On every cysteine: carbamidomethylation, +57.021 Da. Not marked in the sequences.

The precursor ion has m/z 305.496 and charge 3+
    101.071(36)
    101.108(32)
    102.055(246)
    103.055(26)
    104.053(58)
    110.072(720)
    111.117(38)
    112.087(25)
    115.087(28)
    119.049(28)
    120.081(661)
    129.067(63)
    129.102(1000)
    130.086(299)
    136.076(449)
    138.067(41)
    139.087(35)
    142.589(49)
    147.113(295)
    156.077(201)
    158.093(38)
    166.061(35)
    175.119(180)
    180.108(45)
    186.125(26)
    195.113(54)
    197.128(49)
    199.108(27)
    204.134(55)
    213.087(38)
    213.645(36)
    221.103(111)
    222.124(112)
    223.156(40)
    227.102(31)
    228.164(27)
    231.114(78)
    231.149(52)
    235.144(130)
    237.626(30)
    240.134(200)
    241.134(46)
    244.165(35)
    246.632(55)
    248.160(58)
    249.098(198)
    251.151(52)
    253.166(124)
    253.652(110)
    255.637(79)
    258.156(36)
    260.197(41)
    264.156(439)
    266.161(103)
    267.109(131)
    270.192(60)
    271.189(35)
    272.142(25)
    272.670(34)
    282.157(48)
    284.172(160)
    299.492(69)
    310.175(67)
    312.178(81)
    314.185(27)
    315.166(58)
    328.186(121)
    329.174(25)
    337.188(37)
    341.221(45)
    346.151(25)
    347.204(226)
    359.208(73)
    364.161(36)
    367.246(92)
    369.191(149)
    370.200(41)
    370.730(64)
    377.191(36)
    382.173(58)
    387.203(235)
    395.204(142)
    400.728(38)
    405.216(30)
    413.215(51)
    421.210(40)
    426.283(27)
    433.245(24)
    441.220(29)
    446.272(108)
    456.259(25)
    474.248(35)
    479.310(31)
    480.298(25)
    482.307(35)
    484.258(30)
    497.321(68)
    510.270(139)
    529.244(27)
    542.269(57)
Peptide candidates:
  EKFPEHK: 99%
Modified residues: none; Calculated mass: 913.4658 Da; Cleavages seen: 5 of 6; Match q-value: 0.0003; Source protein: Uncharacterized protein (PV946_06195, A0AAP3YDZ2); Location: 113-119; Species: Bacillus amyloliquefaciens; Precursor neutral mass: 913.466 Da
Ions assigned: imm(K) = 101.11 | a1+ = 102.06 | imm(H) = 110.07 | imm(F) = 120.08 | y1-H2O+ = 129.10 | y1-NH3+ = 130.09 | y2++ = 142.59 | y1+ = 147.11 | b2-H2O+ = 240.13 | y4-H2O++ = 246.63 | y4++ = 255.64 | y2-H2O+ = 266.16 | y2+ = 284.17 | precursor-H2O+++ = 299.49 | y5++ = 329.17 | internal PEH-H2O = 346.15 | internal PEH = 364.16 | b3-H2O+ = 387.20 | y3-H2O+ = 395.20 | b3+ = 405.22 | y3+ = 413.22 | b4-H2O+ = 484.26 | y4+ = 510.27

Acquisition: The sample was taken from Bacillus amyloliquefaciens. Culture supernatant proteins precipitated with ammonium sulfate, FASP digestion with trypsin, C18 desalting; nanoLC-MS/MS on C18 (60 min gradient) with Q Exactive, positive mode, data-dependent top10 HCD. Recorded for this sample: strain: Ba168 (CGMCC 6462); material: culture supernatant proteins; medium: inorganic nitrogen medium (glucose, ammonium sulfate); time: 72 h; extract: ammonium sulfate precipitate, tryptic digest. Proteins were subjected to digestion with trypsin. Note that the instrument was Q Exactive.